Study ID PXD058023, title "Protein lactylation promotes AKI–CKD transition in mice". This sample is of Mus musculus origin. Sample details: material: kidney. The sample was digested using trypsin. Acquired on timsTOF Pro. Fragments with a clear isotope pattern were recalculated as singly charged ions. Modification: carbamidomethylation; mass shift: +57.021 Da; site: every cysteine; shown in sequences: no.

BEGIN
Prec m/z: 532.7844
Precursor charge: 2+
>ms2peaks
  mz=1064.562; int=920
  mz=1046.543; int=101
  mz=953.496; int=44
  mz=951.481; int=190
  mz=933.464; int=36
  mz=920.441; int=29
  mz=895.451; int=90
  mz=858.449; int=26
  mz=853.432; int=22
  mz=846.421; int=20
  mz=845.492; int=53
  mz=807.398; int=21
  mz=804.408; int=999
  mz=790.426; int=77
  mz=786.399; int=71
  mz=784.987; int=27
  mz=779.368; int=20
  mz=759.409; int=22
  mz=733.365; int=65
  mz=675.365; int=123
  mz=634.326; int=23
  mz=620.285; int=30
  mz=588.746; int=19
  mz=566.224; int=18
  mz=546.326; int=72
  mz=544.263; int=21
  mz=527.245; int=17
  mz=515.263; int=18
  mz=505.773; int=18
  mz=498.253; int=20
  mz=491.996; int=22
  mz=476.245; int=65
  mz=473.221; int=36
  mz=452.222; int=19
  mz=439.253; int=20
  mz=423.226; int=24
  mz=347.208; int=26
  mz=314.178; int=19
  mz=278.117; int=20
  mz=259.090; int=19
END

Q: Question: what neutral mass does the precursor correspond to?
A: Taking the proton mass 1.00728 off the m/z and then multiplying by 2 gives 1063.554 Da.

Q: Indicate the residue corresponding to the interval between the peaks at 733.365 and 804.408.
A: Observed 71.043, residue mass 71.037, matched to alanine (A).

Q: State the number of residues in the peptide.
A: 8 residues in total.

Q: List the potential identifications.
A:
* LFEEK(hib)ANK: probable

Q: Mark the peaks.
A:
259.09 int. EE
473.22 int. EEK(hib)
476.25 y7²⁺
544.26 int. EEK(hib)A
546.33 y4
675.37 y5
733.37 b5
786.40 b6-H2O
804.41 b6
933.46 y7-H2O
951.48 y7
1064.56 parent